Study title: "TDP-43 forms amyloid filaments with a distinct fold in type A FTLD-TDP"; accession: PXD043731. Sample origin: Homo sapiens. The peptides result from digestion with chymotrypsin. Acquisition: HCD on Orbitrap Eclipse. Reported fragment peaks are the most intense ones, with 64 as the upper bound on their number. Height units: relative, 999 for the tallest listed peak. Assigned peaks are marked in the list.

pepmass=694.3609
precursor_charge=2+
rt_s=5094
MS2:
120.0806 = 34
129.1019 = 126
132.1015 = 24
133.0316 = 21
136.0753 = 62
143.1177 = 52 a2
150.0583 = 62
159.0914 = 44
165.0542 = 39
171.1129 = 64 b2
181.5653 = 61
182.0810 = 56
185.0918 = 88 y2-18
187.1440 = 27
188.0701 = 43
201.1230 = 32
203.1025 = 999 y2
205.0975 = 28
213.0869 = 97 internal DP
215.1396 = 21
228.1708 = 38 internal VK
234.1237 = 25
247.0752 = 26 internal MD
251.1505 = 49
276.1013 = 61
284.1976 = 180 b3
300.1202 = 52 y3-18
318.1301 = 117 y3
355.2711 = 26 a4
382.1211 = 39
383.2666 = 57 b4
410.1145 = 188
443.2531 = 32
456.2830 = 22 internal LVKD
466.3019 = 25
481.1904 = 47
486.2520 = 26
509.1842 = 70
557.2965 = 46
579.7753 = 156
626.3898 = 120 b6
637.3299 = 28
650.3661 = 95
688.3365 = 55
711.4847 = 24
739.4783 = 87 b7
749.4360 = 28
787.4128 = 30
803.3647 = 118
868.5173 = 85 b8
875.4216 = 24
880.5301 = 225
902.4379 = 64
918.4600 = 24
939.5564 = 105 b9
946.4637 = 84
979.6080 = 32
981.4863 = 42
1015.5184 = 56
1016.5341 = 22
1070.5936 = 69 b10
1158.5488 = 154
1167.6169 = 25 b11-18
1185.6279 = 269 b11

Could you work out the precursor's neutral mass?
1386.707 Da. Working: subtract the proton mass 1.00728 from the m/z, then multiply by 2.

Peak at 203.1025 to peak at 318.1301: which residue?
Observed difference: 115.0276. Matching residue: aspartate (D). Residue mass: 115.0269.

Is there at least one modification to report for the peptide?
No, none to report.

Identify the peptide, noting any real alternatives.
GLLVKDIEAMDPS, probability 0.99